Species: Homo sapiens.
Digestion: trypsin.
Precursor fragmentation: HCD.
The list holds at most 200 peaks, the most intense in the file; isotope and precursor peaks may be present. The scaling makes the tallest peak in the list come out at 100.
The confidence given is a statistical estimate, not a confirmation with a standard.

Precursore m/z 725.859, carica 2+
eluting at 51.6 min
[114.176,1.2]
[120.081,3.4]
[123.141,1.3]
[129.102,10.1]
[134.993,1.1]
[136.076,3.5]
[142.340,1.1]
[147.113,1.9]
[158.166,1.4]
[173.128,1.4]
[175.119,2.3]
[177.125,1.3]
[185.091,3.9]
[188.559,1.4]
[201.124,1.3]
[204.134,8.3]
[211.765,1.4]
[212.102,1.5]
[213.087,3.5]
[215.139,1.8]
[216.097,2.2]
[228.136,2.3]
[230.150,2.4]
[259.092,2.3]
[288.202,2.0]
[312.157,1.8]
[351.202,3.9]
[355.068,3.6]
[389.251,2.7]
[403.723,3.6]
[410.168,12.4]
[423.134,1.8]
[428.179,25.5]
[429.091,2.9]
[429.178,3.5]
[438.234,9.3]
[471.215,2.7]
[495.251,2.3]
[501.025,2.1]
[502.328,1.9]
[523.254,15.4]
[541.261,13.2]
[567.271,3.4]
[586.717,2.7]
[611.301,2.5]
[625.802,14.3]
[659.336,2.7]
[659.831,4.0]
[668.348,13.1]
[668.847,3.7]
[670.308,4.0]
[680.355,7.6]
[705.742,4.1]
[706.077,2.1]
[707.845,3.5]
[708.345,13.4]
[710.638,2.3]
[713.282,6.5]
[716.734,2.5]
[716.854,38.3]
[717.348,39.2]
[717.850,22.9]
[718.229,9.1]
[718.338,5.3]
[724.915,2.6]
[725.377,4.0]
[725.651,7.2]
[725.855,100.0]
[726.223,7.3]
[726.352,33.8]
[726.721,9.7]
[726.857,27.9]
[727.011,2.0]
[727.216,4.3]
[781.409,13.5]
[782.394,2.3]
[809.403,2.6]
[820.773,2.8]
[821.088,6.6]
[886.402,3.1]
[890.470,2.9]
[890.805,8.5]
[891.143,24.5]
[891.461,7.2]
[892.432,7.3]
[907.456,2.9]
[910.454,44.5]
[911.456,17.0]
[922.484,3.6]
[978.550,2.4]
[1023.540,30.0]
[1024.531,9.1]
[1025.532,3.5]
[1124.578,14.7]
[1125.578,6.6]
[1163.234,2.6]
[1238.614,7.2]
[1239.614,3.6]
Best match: DPNTIETLQ(+0.98)SFGK
Estimated confidence: near certain, 99%
Theoretical neutral mass: 1449.6987 Da | Protein match: Presequence protease, mitochondrial (PITRM1, Q5JRX3) | Species: Homo sapiens | Precursor neutral mass: 1449.703 Da
Matched peaks:
| m/z | ion |
|---|---|
| 120.081 | F immonium |
| 129.102 | y1-H2O |
| 147.113 | y1 |
| 185.091 | a2 |
| 204.134 | y2 |
| 212.102 | int(PN) |
| 213.087 | b2 |
| 215.139 | int(TI) |
| 216.097 | int(NT) |
| 351.202 | y3 |
| 410.168 | b4-H2O |
| 428.179 | b4 |
| 429.178 | b4 M+1 |
| 438.234 | y4 |
| 523.254 | b5-H2O |
| 541.261 | b5 |
| 567.271 | y5 |
| 611.301 | y11-NH3 2+ |
| 659.336 | y12-H2O 2+ |
| 659.831 | y12-NH3 2+ |
| 668.348 | y12 2+ |
| 668.847 | y12 2+ M+1 |
| 670.308 | b6 |
| 680.355 | y6 |
| 716.854 | precursor-H2O 2+ |
| 717.348 | precursor-NH3 2+ |
| 717.850 | precursor-NH3 2+ M+1 |
| 725.855 | precursor 2+ |
| 726.352 | precursor 2+ M+1 |
| 726.857 | precursor 2+ M+2 |
| 781.409 | y7 |
| 892.432 | y8-H2O |
| 910.454 | y8 |
| 911.456 | y8 M+1 |
| 1023.540 | y9 |
| 1124.578 | y10 |
| 1125.578 | y10 M+1 |
| 1238.614 | y11 |
| 1239.614 | y11 M+1 |